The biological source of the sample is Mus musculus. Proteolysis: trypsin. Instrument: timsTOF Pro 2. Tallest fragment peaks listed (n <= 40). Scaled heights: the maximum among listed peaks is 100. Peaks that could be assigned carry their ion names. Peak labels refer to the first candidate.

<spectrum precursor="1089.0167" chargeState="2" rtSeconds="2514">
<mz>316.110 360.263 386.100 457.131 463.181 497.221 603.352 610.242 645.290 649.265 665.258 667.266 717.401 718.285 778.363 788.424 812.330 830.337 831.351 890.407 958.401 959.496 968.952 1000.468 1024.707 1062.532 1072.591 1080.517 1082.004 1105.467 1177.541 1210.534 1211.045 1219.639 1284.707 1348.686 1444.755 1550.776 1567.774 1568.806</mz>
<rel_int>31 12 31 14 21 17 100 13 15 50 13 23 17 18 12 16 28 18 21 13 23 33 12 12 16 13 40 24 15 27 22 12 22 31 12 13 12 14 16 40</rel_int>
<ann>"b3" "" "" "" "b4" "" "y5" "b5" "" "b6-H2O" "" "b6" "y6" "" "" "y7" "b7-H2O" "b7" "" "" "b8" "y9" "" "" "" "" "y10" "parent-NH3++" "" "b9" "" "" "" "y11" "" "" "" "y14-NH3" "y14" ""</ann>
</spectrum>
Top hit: EDAFFGYQFLNGANPM[Oxidation]VLK - confident
Mods: oxidation on M16
Mass error: -5.1 ppm
Intensity explained: 59%
Organism: Mus musculus
Neutral mass: 2176.019 Da